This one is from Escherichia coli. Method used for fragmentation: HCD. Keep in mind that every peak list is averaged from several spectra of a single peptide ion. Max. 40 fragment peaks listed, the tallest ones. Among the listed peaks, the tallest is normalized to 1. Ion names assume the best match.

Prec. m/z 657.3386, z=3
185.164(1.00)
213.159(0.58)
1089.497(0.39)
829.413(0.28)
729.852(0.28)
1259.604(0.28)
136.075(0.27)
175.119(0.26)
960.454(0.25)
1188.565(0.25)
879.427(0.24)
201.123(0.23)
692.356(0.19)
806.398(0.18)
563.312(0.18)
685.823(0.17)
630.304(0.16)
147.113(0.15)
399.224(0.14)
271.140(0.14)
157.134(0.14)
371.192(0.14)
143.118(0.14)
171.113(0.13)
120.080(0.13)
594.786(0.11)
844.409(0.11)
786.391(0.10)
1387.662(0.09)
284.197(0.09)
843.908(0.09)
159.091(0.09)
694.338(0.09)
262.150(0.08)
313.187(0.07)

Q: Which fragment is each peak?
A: a2 185.164, b2 213.159, y9 1089.497, y7 829.413, y13^2 729.852, y11 1259.604, y1 175.119, y8 960.454, y10 1188.565, y16^2 879.427, int IS 201.123, y6 692.356, y5 563.312, y12-NH3^2 685.823, y11^2 630.304, b4 399.224, int AQA 271.140, int ADIA 371.192, int AV-CO 143.118, int AV 171.113, y10^2 594.786, y15^2 13C 844.409, y14^2 786.391, y12 1387.662, b3 284.197, y15^2 843.908, y12^2 694.338, y2 262.150, int IAQ 313.187

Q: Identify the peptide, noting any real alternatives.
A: VLADIAQAVEMHESTISR (prob. 99%)

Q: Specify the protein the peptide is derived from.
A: RNA polymerase sigma-54 factor (rpoN, P24255), residues 366 to 383.